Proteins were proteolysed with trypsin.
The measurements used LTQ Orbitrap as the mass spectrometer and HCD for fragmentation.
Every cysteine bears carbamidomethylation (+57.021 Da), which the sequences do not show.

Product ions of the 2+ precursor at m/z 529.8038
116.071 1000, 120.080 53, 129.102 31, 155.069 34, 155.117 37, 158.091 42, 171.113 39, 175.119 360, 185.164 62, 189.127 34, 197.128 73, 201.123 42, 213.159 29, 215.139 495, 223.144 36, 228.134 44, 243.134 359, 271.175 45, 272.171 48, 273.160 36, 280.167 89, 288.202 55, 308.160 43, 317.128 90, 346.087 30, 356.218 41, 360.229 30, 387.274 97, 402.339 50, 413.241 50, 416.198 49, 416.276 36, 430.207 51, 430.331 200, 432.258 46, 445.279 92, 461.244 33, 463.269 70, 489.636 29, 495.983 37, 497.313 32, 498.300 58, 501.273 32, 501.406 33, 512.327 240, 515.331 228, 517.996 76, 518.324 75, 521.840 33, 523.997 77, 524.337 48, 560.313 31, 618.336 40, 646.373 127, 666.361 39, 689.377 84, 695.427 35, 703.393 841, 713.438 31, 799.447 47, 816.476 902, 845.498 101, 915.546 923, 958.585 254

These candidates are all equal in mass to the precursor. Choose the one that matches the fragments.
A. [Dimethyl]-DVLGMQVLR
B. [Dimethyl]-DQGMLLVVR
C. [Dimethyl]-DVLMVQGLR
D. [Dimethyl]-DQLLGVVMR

It's A: [Dimethyl]-DVLGMQVLR.

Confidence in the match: 0.90
What each peak is: 116.071 a1, 915.546 y8, 816.476 y7, 703.393 y6, 215.139 a2, 175.119 y1, 243.134 b2, 515.331 y4, 646.373 y5, 387.274 y3, 317.128 internal GMQ, 185.164 internal VL-CO, 498.300 y4-NH3, 288.202 y2, 413.241 b4, 416.198 internal GMQV, 799.447 y7-NH3, 271.175 y2-NH3, 228.134 internal QV, 158.091 y1-NH3, 356.218 b3, 171.113 internal LG, 213.159 internal VL